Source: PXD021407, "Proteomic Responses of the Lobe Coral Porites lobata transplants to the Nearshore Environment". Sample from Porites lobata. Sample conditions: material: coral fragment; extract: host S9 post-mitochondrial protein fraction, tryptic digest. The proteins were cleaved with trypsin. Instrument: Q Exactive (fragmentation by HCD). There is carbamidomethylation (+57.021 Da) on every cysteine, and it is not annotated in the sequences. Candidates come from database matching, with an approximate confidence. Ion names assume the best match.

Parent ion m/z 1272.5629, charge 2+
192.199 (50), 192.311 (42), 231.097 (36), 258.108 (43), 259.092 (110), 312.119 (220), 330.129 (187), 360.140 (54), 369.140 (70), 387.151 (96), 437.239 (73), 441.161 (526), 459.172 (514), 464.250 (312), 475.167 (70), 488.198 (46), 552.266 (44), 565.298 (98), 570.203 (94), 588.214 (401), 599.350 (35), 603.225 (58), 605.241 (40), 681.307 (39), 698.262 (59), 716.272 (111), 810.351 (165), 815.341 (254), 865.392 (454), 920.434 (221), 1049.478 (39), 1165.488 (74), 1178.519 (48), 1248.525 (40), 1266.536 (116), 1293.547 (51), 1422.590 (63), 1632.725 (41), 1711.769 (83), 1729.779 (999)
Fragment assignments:
464.250: y4
565.298: y5
920.434: y8
1049.478: y9
1178.519: y10
1293.547: y11
1422.590: y12
1632.725: y14
1729.779: y15
865.392: y15++
330.129: b3
459.172: b4
588.214: b5
716.272: b6
815.341: b7
1711.769: y15-H2O
312.119: b3-H2O
441.161: b4-H2O
570.203: b5-H2O
698.262: b6-H2O
231.097: internal-TE
258.108: internal-EQ
259.092: internal-EE
360.140: internal-TEE
369.140: internal-EEQ-H2O
387.151: internal-EEQ
437.239: internal-PPIE
475.167: internal-DTEE
488.198: internal-TEEQ
552.266: internal-PPIED
681.307: internal-PPIEDE
Shortlist:
* (ac)-ADTEEQVPPIEDEEPEETPGYK	99%
Modifications: acetylation on the N-terminus
Chemical formula: C109H162N24O46
Monoisotopic mass: 2543.1075 Da
Mass error: +1.5 ppm
Matched intensity: 90%
Bonds covered: 13 of 21
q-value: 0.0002
Observed mass: 2543.111 Da
Order not shown by the fragments: A1-T3, P9-I10, P15-E17, P19-K22